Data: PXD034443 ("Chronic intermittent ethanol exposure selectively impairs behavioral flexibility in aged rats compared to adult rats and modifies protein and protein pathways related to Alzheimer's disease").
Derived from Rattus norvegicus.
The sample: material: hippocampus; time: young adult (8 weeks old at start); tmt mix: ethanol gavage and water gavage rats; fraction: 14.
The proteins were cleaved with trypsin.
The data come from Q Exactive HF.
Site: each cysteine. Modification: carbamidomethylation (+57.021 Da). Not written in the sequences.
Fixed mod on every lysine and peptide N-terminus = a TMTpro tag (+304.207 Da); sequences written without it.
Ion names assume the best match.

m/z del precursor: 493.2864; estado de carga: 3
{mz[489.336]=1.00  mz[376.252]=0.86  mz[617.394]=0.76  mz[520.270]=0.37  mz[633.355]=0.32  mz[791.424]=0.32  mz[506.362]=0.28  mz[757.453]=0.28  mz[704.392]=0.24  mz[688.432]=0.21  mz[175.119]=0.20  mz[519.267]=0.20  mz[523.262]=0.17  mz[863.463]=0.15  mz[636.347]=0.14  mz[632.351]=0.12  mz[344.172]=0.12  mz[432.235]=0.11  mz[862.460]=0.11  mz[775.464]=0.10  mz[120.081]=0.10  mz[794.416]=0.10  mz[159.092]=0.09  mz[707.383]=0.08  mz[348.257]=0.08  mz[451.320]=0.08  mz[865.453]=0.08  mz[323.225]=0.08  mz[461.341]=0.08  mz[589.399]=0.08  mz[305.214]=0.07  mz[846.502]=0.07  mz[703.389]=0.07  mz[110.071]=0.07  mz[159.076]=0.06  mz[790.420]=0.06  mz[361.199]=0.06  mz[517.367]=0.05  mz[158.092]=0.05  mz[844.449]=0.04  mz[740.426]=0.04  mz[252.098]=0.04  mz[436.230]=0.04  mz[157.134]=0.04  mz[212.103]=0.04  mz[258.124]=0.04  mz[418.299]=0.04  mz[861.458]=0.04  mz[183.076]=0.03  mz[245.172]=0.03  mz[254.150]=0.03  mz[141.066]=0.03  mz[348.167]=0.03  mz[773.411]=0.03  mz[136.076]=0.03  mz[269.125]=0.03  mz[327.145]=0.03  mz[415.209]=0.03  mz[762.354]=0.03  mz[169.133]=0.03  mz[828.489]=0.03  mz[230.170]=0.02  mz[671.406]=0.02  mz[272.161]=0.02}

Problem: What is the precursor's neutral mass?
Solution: It is 1476.837 Da, since (m/z − 1.00728) × 3 gives that value.

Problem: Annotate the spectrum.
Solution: 175.119 = y1, 361.199 = y2, 432.235 = y3, 519.267 = y4, 632.351 = y5, 703.389 = y6, 790.420 = y7, 861.458 = y8, 376.252 = b1, 489.336 = b2, 617.394 = b3, 688.432 = b4, 775.464 = b5, 846.502 = b6, 158.092 = y1-17, 344.172 = y2-17, 415.209 = y3-17, 671.406 = b4-17, 757.453 = b5-18, 828.489 = b6-18, 348.257 = a1, 461.341 = a2, 589.399 = a3, 141.066 = int AS-18, 159.076 = int AS, 254.150 = int SAL-18, 258.124 = int AW, 272.161 = int SAL, 159.092 = W immonium, 305.214 = whole tag

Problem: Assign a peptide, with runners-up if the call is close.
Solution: ALQASALSAWR
Estimated probability: 99%

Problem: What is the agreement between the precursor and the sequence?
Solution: With a calculated m/z of 493.2864, the error comes to 0.0 ppm.

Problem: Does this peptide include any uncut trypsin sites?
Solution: No, none.

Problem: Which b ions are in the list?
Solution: b1, b2, b3, b4, b5 and b6.